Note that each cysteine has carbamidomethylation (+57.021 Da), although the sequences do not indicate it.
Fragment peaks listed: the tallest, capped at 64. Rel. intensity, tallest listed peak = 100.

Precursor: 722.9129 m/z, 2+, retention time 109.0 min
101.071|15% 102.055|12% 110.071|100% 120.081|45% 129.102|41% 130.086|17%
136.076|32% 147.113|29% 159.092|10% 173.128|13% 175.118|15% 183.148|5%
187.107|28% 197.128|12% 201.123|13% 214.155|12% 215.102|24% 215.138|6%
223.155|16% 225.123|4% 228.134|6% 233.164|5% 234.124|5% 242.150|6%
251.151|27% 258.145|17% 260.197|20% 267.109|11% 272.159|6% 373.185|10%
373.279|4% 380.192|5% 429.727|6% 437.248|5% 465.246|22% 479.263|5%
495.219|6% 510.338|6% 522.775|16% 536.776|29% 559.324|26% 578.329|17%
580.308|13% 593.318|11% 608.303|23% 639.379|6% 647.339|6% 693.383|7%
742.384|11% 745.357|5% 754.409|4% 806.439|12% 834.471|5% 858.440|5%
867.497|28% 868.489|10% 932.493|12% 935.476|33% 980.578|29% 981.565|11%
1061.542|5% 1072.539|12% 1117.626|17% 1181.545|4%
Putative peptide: DVLHLLDEHLLK
Confidence: 99%
Monoisotopic mass: 1443.8086 Da
Mass error: +1.9 ppm
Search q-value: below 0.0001
From protein: YWHAB_Q_Z (MEDL_691, A0A8S3PR18)
Position in protein: 103-114
Protein's organism: Mytilus edulis
Observed mass: 1443.811 Da
Order taken from the database: D1-V2
Explained peaks:
101.071|15% [?] 102.055|12% [imm E] 110.071|100% [imm H] 120.081|45% [?] 129.102|41% [y(1)-H2O+] 130.086|17% [y(1)-NH3+]
136.076|32% [?] 147.113|29% [y(1)+] 159.092|10% [?] 173.128|13% [?] 175.118|15% [?] 183.148|5% [?]
187.107|28% [a(2)+] 197.128|12% [?] 201.123|13% [?] 214.155|12% [?] 215.102|24% [b(2)+] 215.138|6% [?]
223.155|16% [int. LH-CO] 225.123|4% [?] 228.134|6% [?] 233.164|5% [?] 234.124|5% [?] 242.150|6% [?]
251.151|27% [int. LH] 258.145|17% [?] 260.197|20% [y(2)+] 267.109|11% [int. EH] 272.159|6% [?] 373.185|10% [?]
373.279|4% [y(3)+] 380.192|5% [int. EHL] 429.727|6% [?] 437.248|5% [a(4)+] 465.246|22% [b(4)+] 479.263|5% [int. HLLD]
495.219|6% [int. LDEH] 510.338|6% [y(4)+] 522.775|16% [?] 536.776|29% [b(9)++] 559.324|26% [y(9)++] 578.329|17% [b(5)+]
580.308|13% [?] 593.318|11% [b(10)++] 608.303|23% [?] 639.379|6% [y(5)+] 647.339|6% [?] 693.383|7% [?]
742.384|11% [?] 745.357|5% [?] 754.409|4% [y(6)+] 806.439|12% [b(7)+] 834.471|5% [?] 858.440|5% [?]
867.497|28% [y(7)+] 868.489|10% [?] 932.493|12% [?] 935.476|33% [b(8)+] 980.578|29% [y(8)+] 981.565|11% [?]
1061.542|5% [?] 1072.539|12% [b(9)+] 1117.626|17% [y(9)+] 1181.545|4% [?]

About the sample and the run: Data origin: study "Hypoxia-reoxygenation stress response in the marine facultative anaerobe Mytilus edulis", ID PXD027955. The sample under study is from Mytilus edulis. Recorded for this sample: material: digestive gland mitochondria; extract: phosphoprotein enrichment; treatment: normoxic control. Digestion: trypsin. Mass spectrometer used: Q Exactive.